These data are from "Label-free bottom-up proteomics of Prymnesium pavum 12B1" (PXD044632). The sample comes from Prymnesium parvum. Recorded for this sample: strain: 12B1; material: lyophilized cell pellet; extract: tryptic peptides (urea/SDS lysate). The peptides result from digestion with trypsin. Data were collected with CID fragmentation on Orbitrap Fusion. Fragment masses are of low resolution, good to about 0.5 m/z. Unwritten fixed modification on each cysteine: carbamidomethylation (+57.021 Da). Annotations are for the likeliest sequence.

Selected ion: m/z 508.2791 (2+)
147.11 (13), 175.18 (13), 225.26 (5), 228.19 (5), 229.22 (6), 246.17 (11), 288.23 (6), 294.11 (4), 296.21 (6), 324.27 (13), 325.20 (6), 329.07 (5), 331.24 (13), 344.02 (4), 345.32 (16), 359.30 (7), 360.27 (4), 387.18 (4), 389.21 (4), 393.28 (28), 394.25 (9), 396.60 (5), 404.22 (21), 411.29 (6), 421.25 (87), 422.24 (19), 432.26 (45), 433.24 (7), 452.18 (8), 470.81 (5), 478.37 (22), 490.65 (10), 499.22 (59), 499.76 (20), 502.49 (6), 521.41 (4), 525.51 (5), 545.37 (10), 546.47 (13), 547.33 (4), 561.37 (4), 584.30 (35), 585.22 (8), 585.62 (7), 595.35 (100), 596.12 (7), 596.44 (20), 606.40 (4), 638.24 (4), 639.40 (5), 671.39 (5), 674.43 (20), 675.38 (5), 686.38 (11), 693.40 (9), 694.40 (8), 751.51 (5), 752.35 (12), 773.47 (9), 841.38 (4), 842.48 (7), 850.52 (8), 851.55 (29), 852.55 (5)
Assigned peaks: y1 at 175.18 | y2 at 288.23 | a3 at 294.11 | y3 at 345.32 | a4 at 393.28 | b4-NH3 or y7++ at 404.22 | b4 at 421.25 | b4 M+1 at 422.24 | y4 at 432.26 | y4 M+1 at 433.24 | precursor-H2O++ at 499.22 | b5 at 584.30 | b5 M+1 at 585.22 | y5 at 595.35 | b6 at 671.39 | b8 at 841.38
Peptide matches:
#1 [-17.0265]-QPLVYSGLR (prob. 99%)
PTMs: cyclisation to pyroglutamate on the N-terminus | Molecular formula: C47H74N12O13 | Theoretical neutral mass: 1014.5498 Da | Matched intensity: 53% | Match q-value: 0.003 | Protein match: Uncharacterized protein (AB1Y20_011128, A0AB34IKY5) | Organism: Prymnesium parvum | Measured neutral mass: 1014.544 Da | Residues whose order the peaks leave open: Q1-V4